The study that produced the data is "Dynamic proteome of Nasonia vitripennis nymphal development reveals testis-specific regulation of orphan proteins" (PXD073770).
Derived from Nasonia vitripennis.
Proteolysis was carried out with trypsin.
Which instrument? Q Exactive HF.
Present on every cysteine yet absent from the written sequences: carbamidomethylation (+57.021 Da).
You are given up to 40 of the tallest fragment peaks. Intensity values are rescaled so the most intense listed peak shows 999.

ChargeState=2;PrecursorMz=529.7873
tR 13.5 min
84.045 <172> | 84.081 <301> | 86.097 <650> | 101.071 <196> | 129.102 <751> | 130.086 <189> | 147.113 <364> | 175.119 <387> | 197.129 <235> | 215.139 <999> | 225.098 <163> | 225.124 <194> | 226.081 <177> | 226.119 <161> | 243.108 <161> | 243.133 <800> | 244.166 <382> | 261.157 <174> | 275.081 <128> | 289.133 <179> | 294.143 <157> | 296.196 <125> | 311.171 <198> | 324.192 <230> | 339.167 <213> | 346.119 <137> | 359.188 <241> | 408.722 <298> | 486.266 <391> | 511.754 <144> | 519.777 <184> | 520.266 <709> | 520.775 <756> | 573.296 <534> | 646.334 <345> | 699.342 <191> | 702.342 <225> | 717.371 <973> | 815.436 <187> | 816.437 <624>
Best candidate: ELVANCKPK (confident)
Mods: only the fixed ones | Chemical formula: C45H79N13O14S | Share of listed intensity explained: 58% | Precursor neutral mass: 1057.560 Da
Peaks accounted for:
- 147.113: y1+ +K
- 244.166: y2+ +P
- 646.334: y5+ +NCK
- 717.371: y6+ +A
- 359.188: y6++
- 816.437: y7+ +V
- 408.722: y7++
- 243.133: b2+ +EL
- 129.102: y1-H2O+
- 130.086: y1-NH3+
- 225.124: b2-H2O+
- 324.192: b3-H2O+
- 215.139: a2+
- 275.081: NC internal
- 289.133: CK internal
- 346.119: ANC internal
- 84.045: imm. E-H2O
- 84.081: imm. K-NH3
- 86.097: imm. L/I